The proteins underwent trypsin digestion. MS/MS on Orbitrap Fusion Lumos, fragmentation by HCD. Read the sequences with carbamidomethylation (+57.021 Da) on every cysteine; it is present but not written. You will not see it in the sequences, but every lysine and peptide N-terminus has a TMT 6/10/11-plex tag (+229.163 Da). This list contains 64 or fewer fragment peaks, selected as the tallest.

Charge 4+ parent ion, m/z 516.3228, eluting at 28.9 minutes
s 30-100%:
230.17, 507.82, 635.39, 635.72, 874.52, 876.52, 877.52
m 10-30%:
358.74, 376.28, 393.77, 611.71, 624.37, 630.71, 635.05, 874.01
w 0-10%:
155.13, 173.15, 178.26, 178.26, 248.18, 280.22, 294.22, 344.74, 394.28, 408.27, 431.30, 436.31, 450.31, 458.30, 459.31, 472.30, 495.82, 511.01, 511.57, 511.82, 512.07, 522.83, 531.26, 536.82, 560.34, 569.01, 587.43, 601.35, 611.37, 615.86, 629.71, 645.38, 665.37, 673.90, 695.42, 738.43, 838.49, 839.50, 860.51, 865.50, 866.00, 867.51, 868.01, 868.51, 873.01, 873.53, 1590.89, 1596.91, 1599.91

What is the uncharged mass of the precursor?
Applying (m/z − 1.00728) × 4 yields 2061.262 Da.

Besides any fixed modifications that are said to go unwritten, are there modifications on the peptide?
Modifications to report: none.

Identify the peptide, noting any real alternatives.
KEVQEEQKK, near certain

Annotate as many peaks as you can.
230.17: whole tag
294.22: b1++
358.74: b2++
376.28: y1
408.27: b3++
431.30: y3++
472.30: b4++
495.82: y4++
511.82: precursor-H2O++++
512.07: precursor-NH3++++
536.82: b5++
560.34: y5++
587.43: b1
601.35: b6++
615.86: y6-NH3++
624.37: y6++
665.37: b7++
673.90: y7++
738.43: y8++

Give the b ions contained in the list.
b1, b2, b3, b4, b5, b6 and b7.

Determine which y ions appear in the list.
y1, y3, y4, y5, y6, y7 and y8.

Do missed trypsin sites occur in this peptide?
The sequence shows 2: after K1 and K8.